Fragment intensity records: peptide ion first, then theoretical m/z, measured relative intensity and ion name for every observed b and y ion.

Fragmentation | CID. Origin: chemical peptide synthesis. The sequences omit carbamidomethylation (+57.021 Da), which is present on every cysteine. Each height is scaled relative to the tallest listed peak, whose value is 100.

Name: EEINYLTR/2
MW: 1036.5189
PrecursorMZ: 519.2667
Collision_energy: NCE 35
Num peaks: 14
175.119 9 y_1
259.092 8 b_2
276.167 60 y_2
276.661 6 y_4++
333.682 1 y_5++
372.177 3 b_3
389.251 100 y_3
390.224 38 y_6++
486.219 2 b_4
552.314 44 y_4
649.283 9 b_5
666.357 48 y_5
762.367 6 b_6
779.441 15 y_6

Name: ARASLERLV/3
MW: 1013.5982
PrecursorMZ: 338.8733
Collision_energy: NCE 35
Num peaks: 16
118.086 5 y_1
194.139 5 y_3++
228.146 11 b_2
231.170 2 y_2
250.153 50 b_5++
258.661 15 y_4++
299.183 2 b_3
314.674 39 b_6++
386.215 29 b_4
387.271 40 y_3
392.725 10 b_7++
394.237 2 y_7++
449.267 61 b_8++
499.299 24 b_5
516.314 100 y_4
629.398 2 y_5

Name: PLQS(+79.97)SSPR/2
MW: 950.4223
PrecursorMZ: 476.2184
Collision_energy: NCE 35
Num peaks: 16
175.119 6 y_1
211.144 22 b_2
272.172 24 y_2
307.121 1 y_5++
339.203 17 b_3
359.204 15 y_3
371.150 4 y_6++
427.692 100 y_7++
446.236 23 y_4
506.201 2 b_4
593.233 2 b_5
613.234 11 y_5
680.265 4 b_6
741.293 4 y_6
777.318 2 b_7
854.377 3 y_7

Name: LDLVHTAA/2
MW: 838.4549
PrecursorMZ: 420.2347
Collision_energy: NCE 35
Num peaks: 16
161.092 2 y_2
229.118 51 b_2
262.140 3 y_3
306.179 8 y_6++
340.192 4 b_6++
342.202 18 b_3
363.693 7 y_7++
375.711 53 b_7++
399.199 20 y_4
441.271 5 b_4
498.267 29 y_5
578.330 6 b_5
611.351 100 y_6
679.377 4 b_6
726.378 21 y_7
750.414 17 b_7

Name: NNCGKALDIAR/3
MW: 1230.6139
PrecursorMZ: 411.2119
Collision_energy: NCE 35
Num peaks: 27
175.119 3 y_1
180.124 1 y_3++
229.093 6 b_2
237.637 3 y_4++
246.156 20 y_2
287.624 9 b_5++
294.179 15 y_5++
323.142 12 b_6++
329.698 8 y_6++
359.240 32 y_3
379.684 48 b_7++
389.124 6 b_3
393.745 14 y_7++
422.256 5 y_8++
437.198 22 b_8++
446.145 4 b_4
474.267 100 y_4
493.740 15 b_9++
502.271 5 y_9++
529.258 1 b_10++
559.293 37 y_10++
574.240 7 b_5
587.351 19 y_5
645.277 8 b_6
658.388 10 y_6
758.361 2 b_7
873.388 2 b_8

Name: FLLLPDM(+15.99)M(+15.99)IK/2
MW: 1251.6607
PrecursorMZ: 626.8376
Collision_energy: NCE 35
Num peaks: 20
260.197 4 y_2
261.160 18 b_2
374.244 38 b_3
383.677 8 y_6++
407.232 2 y_3
440.219 5 y_7++
487.328 31 b_4
496.761 14 y_8++
553.303 3 y_9++
554.268 4 y_4
584.381 6 b_5
669.295 2 y_5
699.408 2 b_6
766.347 100 y_6
846.443 1 b_7
879.431 26 y_7
992.516 16 y_8
993.478 6 b_8
1105.600 1 y_9
1106.562 7 b_9

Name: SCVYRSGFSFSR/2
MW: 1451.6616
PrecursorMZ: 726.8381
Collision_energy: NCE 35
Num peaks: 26
248.070 23 b_2
262.151 6 y_2
347.138 26 b_3
409.219 13 y_3
472.241 6 y_8++
479.216 10 b_8++
496.251 19 y_4
510.202 10 b_4
522.732 3 b_9++
553.773 68 y_9++
596.266 13 b_10++
603.307 19 y_10++
639.782 6 b_11++
643.320 19 y_5
666.303 55 b_5
683.322 29 y_11++
700.341 48 y_6
753.335 16 b_6
787.373 100 y_7
810.356 13 b_7
943.474 6 y_8
957.425 32 b_8
1044.457 29 b_9
1106.538 13 y_9
1191.525 32 b_10
1278.557 35 b_11

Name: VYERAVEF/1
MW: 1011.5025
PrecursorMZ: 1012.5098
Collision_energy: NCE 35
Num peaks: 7
392.182 5 b_3
548.283 25 b_4
619.320 8 b_5
621.336 31 y_5
718.388 20 b_6
750.378 5 y_6
847.431 100 b_7

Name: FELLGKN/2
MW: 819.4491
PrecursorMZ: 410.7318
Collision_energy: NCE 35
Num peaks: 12
133.061 7 y_1
261.156 2 y_2
277.118 79 b_2
318.177 36 y_3
344.705 3 b_6++
390.202 30 b_3
431.261 29 y_4
503.286 18 b_4
544.345 100 y_5
560.308 3 b_5
673.388 5 y_6
688.403 18 b_6

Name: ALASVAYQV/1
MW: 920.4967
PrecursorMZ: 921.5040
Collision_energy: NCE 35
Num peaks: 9
409.208 9 y_3
442.266 15 b_5
480.245 15 y_4
513.303 36 b_6
579.314 12 y_5
666.346 16 y_6
676.366 73 b_7
737.383 13 y_7
804.425 100 b_8

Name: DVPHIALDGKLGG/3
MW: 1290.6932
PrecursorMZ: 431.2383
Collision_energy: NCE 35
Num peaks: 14
187.624 19 y_4++
215.103 14 b_2
216.134 1 y_5++
273.648 2 y_6++
317.171 2 b_6++
330.190 3 y_7++
373.713 5 b_7++
374.240 3 y_4
422.250 3 y_9++
539.306 100 y_11++
546.288 7 y_6
562.298 1 b_5
633.336 3 b_6
659.372 2 y_7

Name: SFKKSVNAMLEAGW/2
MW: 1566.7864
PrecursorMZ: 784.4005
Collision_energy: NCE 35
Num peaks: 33
235.108 3 b_2
262.119 20 y_2
333.156 19 y_3
363.203 4 b_3
396.224 2 b_7++
431.743 2 b_8++
462.198 19 y_4
491.298 17 b_4
497.263 5 b_9++
553.805 14 b_10++
575.282 32 y_5
578.330 16 b_5
603.303 1 y_11++
618.326 53 b_11++
653.845 69 b_12++
667.350 50 y_12++
677.398 46 b_6
682.356 100 b_13++
706.323 27 y_6
740.884 10 y_13++
777.360 1 y_7
791.441 13 b_7
862.478 59 b_8
891.403 24 y_8
990.471 14 y_9
993.519 79 b_9
1077.503 6 y_10
1106.603 97 b_10
1205.598 32 y_11
1235.645 69 b_11
1306.682 23 b_12
1333.693 7 y_12
1363.704 13 b_13

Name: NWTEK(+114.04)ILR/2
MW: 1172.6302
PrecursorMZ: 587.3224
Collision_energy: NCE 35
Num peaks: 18
175.119 14 y_1
288.203 16 y_2
301.130 26 b_2
322.216 2 y_4++
386.737 5 y_5++
401.287 16 y_3
402.177 9 b_3
437.261 9 y_6++
443.725 4 b_6++
500.267 3 b_7++
530.301 79 y_7++
531.220 40 b_4
643.425 19 y_4
772.468 28 y_5
773.358 12 b_5
873.515 100 y_6
886.442 9 b_6
999.526 25 b_7

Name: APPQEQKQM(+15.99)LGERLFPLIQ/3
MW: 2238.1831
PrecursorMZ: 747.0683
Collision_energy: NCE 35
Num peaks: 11
260.160 2 y_2
470.297 12 y_4
617.366 2 y_5
811.920 6 b_14++
885.454 56 b_15++
886.551 18 y_7
933.980 2 b_16++
990.522 42 b_17++
1015.594 3 y_8
1036.054 8 y_17++
1047.064 100 b_18++